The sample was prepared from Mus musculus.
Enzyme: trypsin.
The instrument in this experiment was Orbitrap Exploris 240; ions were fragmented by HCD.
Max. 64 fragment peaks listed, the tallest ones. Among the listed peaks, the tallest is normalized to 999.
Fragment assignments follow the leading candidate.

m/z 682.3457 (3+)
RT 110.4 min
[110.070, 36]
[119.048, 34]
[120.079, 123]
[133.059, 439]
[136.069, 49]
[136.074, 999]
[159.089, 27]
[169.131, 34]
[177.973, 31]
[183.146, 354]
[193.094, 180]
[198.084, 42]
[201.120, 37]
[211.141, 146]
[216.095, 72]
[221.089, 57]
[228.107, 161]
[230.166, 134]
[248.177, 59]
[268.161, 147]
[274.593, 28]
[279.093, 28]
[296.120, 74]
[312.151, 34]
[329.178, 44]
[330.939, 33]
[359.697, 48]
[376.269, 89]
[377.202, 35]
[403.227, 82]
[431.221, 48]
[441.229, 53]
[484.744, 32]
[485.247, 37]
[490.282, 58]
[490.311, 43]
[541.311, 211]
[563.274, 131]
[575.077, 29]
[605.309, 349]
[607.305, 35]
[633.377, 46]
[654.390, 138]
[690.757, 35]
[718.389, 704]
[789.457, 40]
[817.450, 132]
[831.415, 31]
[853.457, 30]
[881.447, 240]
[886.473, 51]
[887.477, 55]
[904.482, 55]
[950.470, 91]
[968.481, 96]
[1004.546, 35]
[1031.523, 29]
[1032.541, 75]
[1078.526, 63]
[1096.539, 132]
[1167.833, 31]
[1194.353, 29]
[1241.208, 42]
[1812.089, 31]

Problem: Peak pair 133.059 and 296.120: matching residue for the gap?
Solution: The gap comes to 163.061. The residue that fits is tyrosine (Y), residue mass 163.063.

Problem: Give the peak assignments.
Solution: 133.059 y_1, 296.120 y_2, 563.274 y_5, 377.202 b_1, 490.282 b_2, 605.309 b_3, 718.389 b_4, 881.447 b_5, 968.481 b_6, 1096.539 b_7, 279.093 y_2-17, 541.311 b_3-64, 654.390 b_4-64, 817.450 b_5-64, 904.482 b_6-64, 950.470 b_6-18, 1032.541 b_7-64, 1078.526 b_7-18, 853.457 a_5, 183.146 internal-PI-28, 193.094 internal-GY-28, 198.084 internal-SQ-18, 201.120 internal-IS, 211.141 internal-PI, 216.095 internal-SQ, 221.089 internal-GY, 268.161 internal-PIG, 329.178 internal-SQI, 431.221 internal-PIGY, 136.074 imm. Y, 230.166 cleaved tag

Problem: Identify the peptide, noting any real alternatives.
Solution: (tmt)-M(ox)LDLYSQISSVPIGYN
ID confidence: 99%